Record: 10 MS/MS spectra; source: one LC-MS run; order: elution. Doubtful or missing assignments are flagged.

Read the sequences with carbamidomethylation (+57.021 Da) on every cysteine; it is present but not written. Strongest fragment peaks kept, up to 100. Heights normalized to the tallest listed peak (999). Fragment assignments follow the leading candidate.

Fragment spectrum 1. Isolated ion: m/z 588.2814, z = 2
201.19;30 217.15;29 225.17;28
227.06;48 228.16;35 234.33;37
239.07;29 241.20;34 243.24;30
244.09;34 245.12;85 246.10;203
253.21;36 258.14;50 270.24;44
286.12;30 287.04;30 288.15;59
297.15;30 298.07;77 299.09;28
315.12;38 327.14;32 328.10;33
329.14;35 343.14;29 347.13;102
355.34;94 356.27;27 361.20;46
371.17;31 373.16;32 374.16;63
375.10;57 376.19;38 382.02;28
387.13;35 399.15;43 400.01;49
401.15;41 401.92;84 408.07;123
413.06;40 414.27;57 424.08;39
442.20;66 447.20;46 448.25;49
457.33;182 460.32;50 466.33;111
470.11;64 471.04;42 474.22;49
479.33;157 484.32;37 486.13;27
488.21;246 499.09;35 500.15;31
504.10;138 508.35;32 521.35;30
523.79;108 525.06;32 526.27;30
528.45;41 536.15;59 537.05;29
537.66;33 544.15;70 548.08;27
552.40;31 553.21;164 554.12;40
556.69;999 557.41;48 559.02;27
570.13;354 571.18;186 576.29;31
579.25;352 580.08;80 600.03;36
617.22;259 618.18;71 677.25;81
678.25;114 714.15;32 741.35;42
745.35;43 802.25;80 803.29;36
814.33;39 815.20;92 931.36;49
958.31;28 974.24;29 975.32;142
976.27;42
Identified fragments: 579.25: p-H2O++ | 617.22: y5+ | 246.10: y2+ | 504.10: y4+ | 466.33: y8++ | 523.79: y9++ | 245.12: b2+ | 401.92: y7++ | 802.25: y7+ | 618.18: y5+ isotope | 374.16: b3+ | 931.36: y8+ | 227.06: b2-H2O+ | 745.35: y6+ | 413.06: b4-H2O+ | 803.29: y7+ isotope
First choice: EDEGKLEEAR (99%)
Bond coverage: 7 of 9
Source protein: Serine hydroxymethyltransferase (glyA, P39148)
Taxon: Bacillus subtilis
Precursor neutral mass: 1174.548 Da
Cleavage: one end was not made by the enzyme

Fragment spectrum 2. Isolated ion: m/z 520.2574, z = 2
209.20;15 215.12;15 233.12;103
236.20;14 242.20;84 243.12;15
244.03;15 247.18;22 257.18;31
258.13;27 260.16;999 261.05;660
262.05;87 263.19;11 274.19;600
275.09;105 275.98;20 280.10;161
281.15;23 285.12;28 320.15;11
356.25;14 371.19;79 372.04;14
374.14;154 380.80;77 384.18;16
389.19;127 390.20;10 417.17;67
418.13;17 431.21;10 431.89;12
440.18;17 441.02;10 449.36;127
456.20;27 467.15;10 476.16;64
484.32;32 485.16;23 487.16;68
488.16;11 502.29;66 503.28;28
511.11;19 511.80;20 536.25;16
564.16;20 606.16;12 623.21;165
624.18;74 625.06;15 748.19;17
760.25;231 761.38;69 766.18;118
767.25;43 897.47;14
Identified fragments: 274.19: y2+ | 760.25: y6+ | 623.21: y5+ | 280.10: b3+ | 449.36: y7++ | 389.19: y3+ | 766.18: b7+ | 371.19: y3-H2O+ | 380.80: y6++ | 624.18: y5+ isotope | 761.38: y6+ isotope | 417.17: b4+ | 476.16: y4+ | 767.25: b7+ isotope | 257.18: y2-NH3+ | 564.16: b5+ | 418.13: b4+ isotope | 372.04: y3-H2O+ isotope | 390.20: y3+ isotope
First choice: AAHHFSDVR (99%)
Bond coverage: 6 of 8
Source protein: Uncharacterized methyltransferase YcgJ (ycgJ, O31474)
Taxon: Bacillus subtilis
Precursor neutral mass: 1038.500 Da
Cleavage: one end was not made by the enzyme

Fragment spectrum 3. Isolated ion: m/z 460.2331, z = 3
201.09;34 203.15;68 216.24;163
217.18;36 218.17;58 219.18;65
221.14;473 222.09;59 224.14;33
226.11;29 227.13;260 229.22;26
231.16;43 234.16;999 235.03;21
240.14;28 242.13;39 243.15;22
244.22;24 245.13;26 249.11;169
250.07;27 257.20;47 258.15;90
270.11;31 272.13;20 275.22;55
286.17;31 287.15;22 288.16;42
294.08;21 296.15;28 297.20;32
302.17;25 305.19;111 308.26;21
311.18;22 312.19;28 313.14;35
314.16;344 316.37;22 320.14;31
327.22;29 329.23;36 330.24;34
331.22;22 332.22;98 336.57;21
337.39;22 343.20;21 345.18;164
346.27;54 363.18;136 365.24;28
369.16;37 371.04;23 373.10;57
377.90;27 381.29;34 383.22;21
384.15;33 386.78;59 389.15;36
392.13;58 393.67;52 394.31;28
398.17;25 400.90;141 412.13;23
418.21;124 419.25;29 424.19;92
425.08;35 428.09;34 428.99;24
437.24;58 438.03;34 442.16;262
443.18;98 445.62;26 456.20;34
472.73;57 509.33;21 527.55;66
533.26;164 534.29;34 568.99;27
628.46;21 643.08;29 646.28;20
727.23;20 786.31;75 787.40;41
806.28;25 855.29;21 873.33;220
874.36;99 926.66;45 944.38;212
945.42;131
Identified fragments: none
First choice: no confident match
Precursor neutral mass: 1377.677 Da

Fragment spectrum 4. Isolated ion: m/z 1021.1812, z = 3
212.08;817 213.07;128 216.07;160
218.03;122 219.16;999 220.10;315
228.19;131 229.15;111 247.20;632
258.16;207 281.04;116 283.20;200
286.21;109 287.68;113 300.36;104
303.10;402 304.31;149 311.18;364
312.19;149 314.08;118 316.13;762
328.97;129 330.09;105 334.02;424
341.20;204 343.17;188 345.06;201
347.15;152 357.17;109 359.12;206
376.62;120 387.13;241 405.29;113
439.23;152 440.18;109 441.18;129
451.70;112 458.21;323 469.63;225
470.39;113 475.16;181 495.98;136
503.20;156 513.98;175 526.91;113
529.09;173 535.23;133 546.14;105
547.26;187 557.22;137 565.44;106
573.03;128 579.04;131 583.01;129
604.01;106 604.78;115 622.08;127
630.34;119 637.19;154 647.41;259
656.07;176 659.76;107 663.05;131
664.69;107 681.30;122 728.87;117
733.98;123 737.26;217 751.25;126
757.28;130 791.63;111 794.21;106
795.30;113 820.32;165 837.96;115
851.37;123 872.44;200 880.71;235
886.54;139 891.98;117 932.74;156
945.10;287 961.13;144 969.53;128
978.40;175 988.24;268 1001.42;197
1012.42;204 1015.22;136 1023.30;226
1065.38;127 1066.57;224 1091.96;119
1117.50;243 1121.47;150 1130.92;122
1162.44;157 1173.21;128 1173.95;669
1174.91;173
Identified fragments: 219.16: a2+ | 316.13: b3-H2O+ | 1173.95: y21++ | 247.20: b2+ | 334.02: b3+ | 458.21: y4-NH3+ | 945.10: y17++ | 647.41: y6+ | 1117.50: y10+ | 387.13: b4-H2O+ | 1001.42: y18++ | 475.16: y4+ | 347.15: y3+ | 218.03: y2+ | 405.29: b4+ | 546.14: y5+
First choice: FVSAPNVSQELNTTDVKIEGHFTAQEAK with an M+1 precursor (60%); or FVSAPNVSQELN[Deamidated]TTDVKIEGHFTAQEAK (15%); or FVSAPN[Deamidated]VSQELNTTDVKIEGHFTAQEAK (10%); or FVSAPNVSQ[Deamidated]ELNTTDVKIEGHFTAQEAK (10%)
A deamidated peptide is hard to tell from a heavier isotope of the unmodified one.
Source protein: Protein translocase subunit SecDF (secDF, O32047)
Taxon: Bacillus subtilis
Precursor neutral mass: 3060.522 Da (M+1 peak)

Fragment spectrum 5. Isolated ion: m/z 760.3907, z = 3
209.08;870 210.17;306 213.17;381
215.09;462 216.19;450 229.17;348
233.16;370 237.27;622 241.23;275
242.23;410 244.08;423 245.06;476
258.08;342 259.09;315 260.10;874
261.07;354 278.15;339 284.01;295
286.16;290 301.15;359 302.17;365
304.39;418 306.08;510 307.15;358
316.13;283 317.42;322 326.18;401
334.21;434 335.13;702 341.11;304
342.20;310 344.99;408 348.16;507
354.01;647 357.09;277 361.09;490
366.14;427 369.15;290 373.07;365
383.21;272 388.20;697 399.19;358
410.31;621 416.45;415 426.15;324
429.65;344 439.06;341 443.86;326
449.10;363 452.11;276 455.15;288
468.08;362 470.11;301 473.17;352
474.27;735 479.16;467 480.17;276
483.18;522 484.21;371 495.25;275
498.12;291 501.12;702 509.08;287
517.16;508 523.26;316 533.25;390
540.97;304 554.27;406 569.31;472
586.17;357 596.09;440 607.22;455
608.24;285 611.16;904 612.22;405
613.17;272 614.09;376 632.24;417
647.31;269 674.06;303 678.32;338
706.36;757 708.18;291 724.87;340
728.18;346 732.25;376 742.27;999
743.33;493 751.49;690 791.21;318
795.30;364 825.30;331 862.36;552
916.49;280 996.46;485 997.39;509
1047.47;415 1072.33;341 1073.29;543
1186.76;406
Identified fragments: 611.16: y5+ | 209.08: a2+ | 706.36: b6+ | 474.27: y4+ | 410.31: b7++ | 361.09: y3+ | 996.46: y9+ | 479.16: b4+ | 607.22: b5+ | 366.14: b3+ | 612.22: y5+ isotope | 286.16: y2-H2O+
First choice: HVEIQVLADNYGNTIHLGER with an M+1 precursor (65%); or HVEIQVLADN[Deamidated]YGNTIHLGER (15%); or HVEIQVLADNYGN[Deamidated]TIHLGER (5%)
Source protein: Biotin carboxylase 1 (accC1, P49787)
Taxon: Bacillus subtilis
Precursor neutral mass: 2278.150 Da (M+1 peak)

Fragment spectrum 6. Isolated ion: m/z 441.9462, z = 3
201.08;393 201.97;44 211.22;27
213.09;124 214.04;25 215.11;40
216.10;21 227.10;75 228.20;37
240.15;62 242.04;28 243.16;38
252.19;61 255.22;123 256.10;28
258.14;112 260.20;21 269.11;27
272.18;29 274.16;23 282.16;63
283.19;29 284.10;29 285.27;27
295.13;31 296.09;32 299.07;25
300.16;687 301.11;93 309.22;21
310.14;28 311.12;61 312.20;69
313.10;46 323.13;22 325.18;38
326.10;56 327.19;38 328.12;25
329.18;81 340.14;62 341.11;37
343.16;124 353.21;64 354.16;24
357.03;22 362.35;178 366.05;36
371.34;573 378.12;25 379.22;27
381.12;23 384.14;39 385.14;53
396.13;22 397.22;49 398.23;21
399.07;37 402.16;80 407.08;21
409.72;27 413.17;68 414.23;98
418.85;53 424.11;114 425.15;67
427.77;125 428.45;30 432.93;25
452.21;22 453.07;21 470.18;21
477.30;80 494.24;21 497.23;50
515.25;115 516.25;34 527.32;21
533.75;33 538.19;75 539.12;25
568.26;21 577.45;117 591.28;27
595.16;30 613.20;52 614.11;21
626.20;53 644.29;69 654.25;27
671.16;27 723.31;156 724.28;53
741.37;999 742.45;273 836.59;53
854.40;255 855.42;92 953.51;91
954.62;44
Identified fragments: 741.37: y6+ | 371.34: y6++ | 742.45: y6+ isotope | 854.40: y7+ | 362.35: y6-H2O++ | 723.31: y6-H2O+ | 427.77: y7++ | 343.16: a4+ | 577.45: y10++ | 515.25: y4+ | 258.14: b3+ or y4++ | 855.42: y7+ isotope | 953.51: y8+ | 402.16: y3+ | 644.29: y5+ | 724.28: y6-H2O+ isotope | 954.62: y8+ isotope | 516.25: y4+ isotope | 470.18: b5+
First choice: AVSLVLPELK[Butyryl]GK (25%)
Precursor neutral mass: 1322.817 Da

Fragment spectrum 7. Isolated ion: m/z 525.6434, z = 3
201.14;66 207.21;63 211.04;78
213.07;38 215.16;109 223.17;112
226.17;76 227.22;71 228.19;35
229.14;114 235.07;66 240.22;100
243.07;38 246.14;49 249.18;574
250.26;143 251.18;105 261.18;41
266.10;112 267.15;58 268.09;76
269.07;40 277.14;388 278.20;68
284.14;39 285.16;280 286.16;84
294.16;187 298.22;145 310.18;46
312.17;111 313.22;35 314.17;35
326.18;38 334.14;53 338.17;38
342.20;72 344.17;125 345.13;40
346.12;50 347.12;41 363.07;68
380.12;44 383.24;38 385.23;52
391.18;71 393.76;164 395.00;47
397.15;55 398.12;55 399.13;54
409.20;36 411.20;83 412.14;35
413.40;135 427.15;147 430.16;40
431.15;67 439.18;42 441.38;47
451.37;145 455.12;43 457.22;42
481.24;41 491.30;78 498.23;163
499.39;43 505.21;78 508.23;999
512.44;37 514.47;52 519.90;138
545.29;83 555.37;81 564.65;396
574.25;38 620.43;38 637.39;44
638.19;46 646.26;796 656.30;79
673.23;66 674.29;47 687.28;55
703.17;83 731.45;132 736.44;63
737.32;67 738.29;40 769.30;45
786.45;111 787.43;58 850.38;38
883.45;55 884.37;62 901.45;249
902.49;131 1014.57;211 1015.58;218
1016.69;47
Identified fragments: 508.23: y8++ | 646.26: y10++ | 564.65: y9++ | 285.16: b3+ | 901.45: y7+ | 1014.57: y8+ | 393.76: y6++ | 451.37: y7++ | 519.90: p-H2O+++ | 229.14: y2-NH3+ | 786.45: y6+ | 545.29: y4+ | 555.37: y9-H2O++ | 268.09: b3-NH3+ | 787.43: y6+ isotope | 246.14: y2+ | 430.16: b4-H2O+
First choice: NGIYIIDLQK[Butyryl]TVK (55%); or NGIYIIDLQKTVK[Butyryl] (5%)
The fragments leave the site open.
Precursor neutral mass: 1573.908 Da

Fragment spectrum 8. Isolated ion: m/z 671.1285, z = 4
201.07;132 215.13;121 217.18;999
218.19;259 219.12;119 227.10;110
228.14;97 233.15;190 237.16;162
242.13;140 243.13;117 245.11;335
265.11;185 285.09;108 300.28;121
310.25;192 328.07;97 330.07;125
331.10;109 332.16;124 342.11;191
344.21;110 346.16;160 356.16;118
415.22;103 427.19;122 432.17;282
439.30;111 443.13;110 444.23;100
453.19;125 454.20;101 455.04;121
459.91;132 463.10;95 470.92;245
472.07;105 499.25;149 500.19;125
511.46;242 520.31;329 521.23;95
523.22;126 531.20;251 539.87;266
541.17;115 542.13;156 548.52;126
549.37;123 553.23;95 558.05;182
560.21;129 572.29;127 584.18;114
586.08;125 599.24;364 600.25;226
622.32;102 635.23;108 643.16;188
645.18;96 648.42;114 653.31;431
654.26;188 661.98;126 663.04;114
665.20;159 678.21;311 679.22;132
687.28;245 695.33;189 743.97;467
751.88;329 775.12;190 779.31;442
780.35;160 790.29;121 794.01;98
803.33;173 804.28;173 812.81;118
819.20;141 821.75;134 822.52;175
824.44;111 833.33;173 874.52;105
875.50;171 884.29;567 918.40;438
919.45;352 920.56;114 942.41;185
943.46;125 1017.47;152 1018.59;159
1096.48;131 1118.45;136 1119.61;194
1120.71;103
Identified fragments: 743.97: b13++ | 779.31: y7+ | 520.31: y9++ | 678.21: y6+ | 432.17: y4+ | 531.20: y5+ | 687.28: b12++ | 942.41: y8+ | 780.35: y7+ isotope | 242.13: b2+ | 679.22: y6+ isotope | 1096.48: y10+ | 943.46: y8+ isotope | 332.16: b5++ | 331.10: y3+ | 635.23: a5+ or b17+++ | 645.18: b5-H2O+
First choice: IKQ[Deamidated]EYGVETKPVIVGPYTFVTLAK (90%)
Bond coverage: 12 of 23
Source protein: 5-methyltetrahydropteroyltriglutamate--homocysteine methyltransferase (metE, P80877)
Taxon: Bacillus subtilis
Precursor neutral mass: 2680.485 Da

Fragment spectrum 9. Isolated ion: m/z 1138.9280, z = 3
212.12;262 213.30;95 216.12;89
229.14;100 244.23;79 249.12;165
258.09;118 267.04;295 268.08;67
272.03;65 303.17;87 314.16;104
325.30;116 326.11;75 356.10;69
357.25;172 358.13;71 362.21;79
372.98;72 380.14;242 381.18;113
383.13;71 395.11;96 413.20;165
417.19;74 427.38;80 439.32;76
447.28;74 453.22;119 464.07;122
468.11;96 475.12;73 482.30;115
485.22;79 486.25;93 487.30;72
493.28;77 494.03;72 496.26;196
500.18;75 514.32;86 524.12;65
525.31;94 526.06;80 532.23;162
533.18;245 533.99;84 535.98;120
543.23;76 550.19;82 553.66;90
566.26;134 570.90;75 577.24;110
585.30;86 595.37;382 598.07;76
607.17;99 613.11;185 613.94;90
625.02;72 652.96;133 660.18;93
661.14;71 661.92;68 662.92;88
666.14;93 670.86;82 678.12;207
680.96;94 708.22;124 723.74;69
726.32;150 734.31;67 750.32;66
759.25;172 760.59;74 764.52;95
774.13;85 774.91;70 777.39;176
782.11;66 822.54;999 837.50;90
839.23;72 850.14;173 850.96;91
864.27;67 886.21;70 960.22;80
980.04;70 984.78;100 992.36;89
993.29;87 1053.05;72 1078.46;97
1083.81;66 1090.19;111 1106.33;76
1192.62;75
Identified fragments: 822.54: y14++ | 267.04: b2+ | 533.18: y4+ | 380.14: b3+ | 777.39: b7+ | 482.30: y8++ | 607.17: b5+ | 1078.46: y9+ | 992.36: b9+ | 303.17: y2+ | 533.99: y4+ isotope | 493.28: b4+ | 475.12: b4-H2O+ | 864.27: b8+
First choice: EHLLNAVSQILNNPNLPPEEIDITTDTEKR with an M+1 precursor (95%)
Bond coverage: 12 of 29
Source protein: Plipastatin synthase subunit D (ppsD, P94459)
Taxon: Bacillus subtilis
Precursor neutral mass: 3413.762 Da (M+1 peak)

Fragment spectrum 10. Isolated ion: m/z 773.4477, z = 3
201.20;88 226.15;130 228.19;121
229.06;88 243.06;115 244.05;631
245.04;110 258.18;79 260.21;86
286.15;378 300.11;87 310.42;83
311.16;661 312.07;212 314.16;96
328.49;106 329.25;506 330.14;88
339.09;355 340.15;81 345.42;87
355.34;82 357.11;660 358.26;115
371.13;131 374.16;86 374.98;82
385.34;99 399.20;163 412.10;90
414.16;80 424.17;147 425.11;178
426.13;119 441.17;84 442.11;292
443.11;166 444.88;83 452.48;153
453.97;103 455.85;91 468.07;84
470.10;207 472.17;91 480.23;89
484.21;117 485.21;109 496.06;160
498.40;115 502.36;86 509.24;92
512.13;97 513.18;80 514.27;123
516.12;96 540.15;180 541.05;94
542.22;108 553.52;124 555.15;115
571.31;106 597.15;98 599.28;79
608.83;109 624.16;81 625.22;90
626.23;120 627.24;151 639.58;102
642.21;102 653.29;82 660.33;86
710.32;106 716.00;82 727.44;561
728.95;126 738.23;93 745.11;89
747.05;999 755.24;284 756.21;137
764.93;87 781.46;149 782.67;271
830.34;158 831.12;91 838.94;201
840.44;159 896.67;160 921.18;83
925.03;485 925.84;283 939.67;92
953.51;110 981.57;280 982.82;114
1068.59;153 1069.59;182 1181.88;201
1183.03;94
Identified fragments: 747.05: y13++ | 357.11: b4+ | 244.05: y2+ or b3+ | 727.44: y6+ | 925.03: y17++ | 286.15: y4++ | 339.09: b4-H2O+ | 755.24: b8+ | 981.57: y18++ | 782.67: y14++ | 470.10: b5+ | 838.94: y15++ | 896.67: y16++ | 840.44: y7+ | 1068.59: y9+ | 756.21: b8+ isotope | 358.26: b4+ isotope | 953.51: y8+ | 571.31: y4+ | 642.21: b7+
First choice: EGGILGDLAPTLLDLLGVEK[Butyryl]PK (55%); or EGGILGDLAPTLLDLLGVEKPK[Butyryl] (25%)
The fragments leave the site open.
Precursor neutral mass: 2317.321 Da

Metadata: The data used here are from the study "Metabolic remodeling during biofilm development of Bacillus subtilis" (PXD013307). Taxon: Bacillus subtilis subsp. subtilis NCIB 3610 = ATCC 6051 = DSM 10. Recorded for this sample: strain: NCIB 3610; material: pellicle biofilm cells; time: 28 h. The protease used was trypsin. MS/MS fragmentation: HCD. Fragment m/z values are accurate only to about 0.5.